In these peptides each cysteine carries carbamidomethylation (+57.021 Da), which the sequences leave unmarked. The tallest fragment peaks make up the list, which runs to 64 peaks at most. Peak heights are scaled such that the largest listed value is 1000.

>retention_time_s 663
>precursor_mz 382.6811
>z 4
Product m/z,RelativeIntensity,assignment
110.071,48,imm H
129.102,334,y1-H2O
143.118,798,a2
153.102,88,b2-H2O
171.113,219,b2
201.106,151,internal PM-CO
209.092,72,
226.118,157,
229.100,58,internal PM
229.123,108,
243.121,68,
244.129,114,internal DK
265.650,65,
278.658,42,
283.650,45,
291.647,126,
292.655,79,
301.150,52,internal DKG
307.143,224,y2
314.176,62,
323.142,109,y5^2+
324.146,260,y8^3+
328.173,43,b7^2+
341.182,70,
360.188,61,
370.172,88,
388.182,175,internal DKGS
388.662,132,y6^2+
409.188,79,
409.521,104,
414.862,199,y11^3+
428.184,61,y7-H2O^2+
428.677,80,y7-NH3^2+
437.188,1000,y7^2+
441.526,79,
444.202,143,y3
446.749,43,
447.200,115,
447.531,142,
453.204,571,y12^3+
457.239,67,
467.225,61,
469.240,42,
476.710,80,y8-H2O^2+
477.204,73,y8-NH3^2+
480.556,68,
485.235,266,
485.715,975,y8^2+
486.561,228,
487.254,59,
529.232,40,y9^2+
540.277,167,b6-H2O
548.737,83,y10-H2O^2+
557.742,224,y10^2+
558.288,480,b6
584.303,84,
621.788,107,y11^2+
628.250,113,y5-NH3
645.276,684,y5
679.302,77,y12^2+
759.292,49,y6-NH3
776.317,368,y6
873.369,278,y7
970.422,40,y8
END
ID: AVDKGSPPMSNHCK
Match confidence: near certain, 99%
Modified residues: only the fixed ones; Calculated monoisotopic mass: 1526.6970 Da; Share of listed intensity explained: 78%; Backbone bonds with an ion: 10 of 13; Precursor neutral mass: 1526.695 Da; Order taken from the database: A1-V2, S10-N11, C13-K14

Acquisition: Recorded for this sample: run type: standard. Fragmentation method: HCD. These are synthetic peptides, not a digest.